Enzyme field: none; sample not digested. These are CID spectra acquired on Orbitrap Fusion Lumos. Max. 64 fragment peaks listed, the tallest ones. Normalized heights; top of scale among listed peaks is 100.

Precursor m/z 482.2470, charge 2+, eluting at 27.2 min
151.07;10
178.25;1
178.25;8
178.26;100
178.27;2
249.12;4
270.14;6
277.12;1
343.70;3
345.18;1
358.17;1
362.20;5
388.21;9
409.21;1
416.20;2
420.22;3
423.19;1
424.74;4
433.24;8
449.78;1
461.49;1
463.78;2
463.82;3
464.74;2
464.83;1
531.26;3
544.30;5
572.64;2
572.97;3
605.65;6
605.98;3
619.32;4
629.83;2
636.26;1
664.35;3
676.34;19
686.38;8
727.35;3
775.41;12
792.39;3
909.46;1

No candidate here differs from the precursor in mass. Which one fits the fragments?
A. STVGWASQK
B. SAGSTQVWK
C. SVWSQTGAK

A (STVGWASQK). The number of matched b and y ions is 8 for A, 0 for B and 0 for C.

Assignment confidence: high, 99%
Fragment annotation:
ion	m/z
b_3-H2O	270.14
b_4	345.18
y_3	362.20
y_7^2	388.21
y_4	433.24
b_5	531.26
y_5	619.32
y_6	676.34
y_7	775.41